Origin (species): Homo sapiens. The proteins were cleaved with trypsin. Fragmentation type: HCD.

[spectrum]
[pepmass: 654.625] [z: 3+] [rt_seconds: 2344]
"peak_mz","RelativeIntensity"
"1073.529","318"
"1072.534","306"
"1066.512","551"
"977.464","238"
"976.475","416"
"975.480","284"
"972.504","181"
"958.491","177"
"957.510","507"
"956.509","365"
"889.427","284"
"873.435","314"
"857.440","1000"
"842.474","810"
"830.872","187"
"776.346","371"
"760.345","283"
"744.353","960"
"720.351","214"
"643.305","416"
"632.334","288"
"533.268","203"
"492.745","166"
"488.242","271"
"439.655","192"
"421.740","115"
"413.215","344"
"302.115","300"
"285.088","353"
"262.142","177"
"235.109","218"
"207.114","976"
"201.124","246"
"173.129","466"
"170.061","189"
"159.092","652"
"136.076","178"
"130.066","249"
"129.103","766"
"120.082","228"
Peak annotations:
| m/z | ion |
|---|---|
| 129.103 | y1-H2O+ |
| 130.066 | y2-NH3++ |
| 159.092 | imm W |
| 207.114 | y3++ |
| 302.115 | b2+ |
| 413.215 | y3+ |
| 643.305 | y5+ |
| 744.353 | y6+ |
| 830.872 | y14++ |
| 857.440 | y7+ |
| 956.509 | y8+ |
Suggested sequence: WDM[Oxidation]ADNEQVLTTEHEK (0.90)
Calculated monoisotopic mass: 1960.8473 Da
Matched intensity: 42%
Taxon: Homo sapiens
Residues the ladder does not order: W1-D2, M3-Q8, T12-E13, H14-K16